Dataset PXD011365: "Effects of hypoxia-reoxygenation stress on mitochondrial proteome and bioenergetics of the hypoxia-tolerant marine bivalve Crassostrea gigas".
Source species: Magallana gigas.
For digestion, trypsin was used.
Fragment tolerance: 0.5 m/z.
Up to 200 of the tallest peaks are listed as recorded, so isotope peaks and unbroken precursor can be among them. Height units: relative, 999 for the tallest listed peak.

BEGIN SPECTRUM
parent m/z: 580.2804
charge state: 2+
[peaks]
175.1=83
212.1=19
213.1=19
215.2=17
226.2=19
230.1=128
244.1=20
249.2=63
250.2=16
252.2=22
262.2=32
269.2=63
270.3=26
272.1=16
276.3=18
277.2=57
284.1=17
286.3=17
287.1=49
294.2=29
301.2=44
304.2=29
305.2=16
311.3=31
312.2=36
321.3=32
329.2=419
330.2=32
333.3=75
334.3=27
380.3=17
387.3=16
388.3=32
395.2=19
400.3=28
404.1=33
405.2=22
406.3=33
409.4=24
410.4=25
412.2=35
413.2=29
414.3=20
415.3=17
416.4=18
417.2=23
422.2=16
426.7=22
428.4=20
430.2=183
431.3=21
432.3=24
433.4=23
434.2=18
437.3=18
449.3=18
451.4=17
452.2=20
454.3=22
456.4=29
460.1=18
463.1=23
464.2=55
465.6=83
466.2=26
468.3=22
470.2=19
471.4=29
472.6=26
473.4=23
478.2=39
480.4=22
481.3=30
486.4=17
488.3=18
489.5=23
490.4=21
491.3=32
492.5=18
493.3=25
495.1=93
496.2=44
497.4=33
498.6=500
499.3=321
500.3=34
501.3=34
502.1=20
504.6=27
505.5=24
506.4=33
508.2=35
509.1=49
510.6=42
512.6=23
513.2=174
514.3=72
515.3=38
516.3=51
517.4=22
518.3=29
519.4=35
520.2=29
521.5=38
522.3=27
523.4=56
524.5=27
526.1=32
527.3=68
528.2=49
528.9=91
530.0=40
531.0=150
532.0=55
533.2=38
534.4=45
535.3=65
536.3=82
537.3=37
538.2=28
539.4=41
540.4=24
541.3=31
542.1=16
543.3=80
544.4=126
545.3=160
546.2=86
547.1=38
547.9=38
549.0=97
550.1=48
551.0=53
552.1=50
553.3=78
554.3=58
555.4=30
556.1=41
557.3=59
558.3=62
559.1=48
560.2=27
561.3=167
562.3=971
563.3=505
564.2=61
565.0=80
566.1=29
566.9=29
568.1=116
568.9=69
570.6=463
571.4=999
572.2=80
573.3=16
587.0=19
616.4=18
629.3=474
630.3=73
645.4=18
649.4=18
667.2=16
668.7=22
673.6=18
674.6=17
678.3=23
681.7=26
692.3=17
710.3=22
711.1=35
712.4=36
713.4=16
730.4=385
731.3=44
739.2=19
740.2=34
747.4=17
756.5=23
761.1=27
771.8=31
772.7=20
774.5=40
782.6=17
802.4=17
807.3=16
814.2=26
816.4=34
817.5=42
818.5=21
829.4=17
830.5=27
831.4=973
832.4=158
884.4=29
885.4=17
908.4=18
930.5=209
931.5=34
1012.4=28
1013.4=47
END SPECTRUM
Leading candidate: NDVTTPQQEK
Confidence: 0.99
Alternatives: nothing close
PTMs: none
Monoisotopic mass: 1158.5517 Da
Bond coverage: 6 of 9
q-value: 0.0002
Marked peaks: [(629.3, "y5+"), (730.4, "y6+"), (831.4, "y7+"), (930.5, "y8+"), (230.1, "b2+"), (329.2, "b3+"), (430.2, "b4+"), (884.4, "b8+"), (1013.4, "b9+"), (712.4, "y6-H2O+"), (312.2, "b3-NH3+"), (513.2, "b5-H2O+"), (571.4, "precursor-H2O++"), (431.3, "b4+ iso1"), (630.3, "y5+ iso1"), (713.4, "y6-H2O+ iso1"), (731.3, "y6+ iso1"), (832.4, "y7+ iso1"), (885.4, "b8+ iso1"), (931.5, "y8+ iso1")]